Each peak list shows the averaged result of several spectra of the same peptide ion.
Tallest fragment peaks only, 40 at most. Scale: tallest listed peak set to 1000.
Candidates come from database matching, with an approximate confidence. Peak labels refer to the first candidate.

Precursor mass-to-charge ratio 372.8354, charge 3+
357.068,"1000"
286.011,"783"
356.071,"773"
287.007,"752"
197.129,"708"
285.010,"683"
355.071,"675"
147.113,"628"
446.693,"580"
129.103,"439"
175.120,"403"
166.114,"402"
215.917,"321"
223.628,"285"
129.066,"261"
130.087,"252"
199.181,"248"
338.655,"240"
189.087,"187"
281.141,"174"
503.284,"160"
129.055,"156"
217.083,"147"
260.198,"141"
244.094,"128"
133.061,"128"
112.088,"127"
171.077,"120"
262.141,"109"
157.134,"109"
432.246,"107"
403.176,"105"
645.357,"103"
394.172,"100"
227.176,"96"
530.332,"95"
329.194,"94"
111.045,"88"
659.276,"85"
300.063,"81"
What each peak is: 175.120 y1 +R, 166.114 y2++ +R, 223.628 y3++ +D, 281.141 y4++ +D, 338.655 y5++ +D, 403.176 y6++ +E, 446.693 y7++ +S, 659.276 y5-NH3, 394.172 y6-H2O++, 197.129 a2, 112.088 imm(R-NH3)
ID: E[Glu->pyro-Glu]ISEDDDRR
ID confidence: very strong, 99%
Other contenders: -
Modifications: cyclisation to pyroglutamate on E1; Elemental formula: C43H69N15O20; Protein match: Ribosome-recycling factor (frr, P0A805); Residues the ladder does not order: E1-I2

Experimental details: The sample was prepared from Escherichia coli. How were the ions fragmented? By HCD.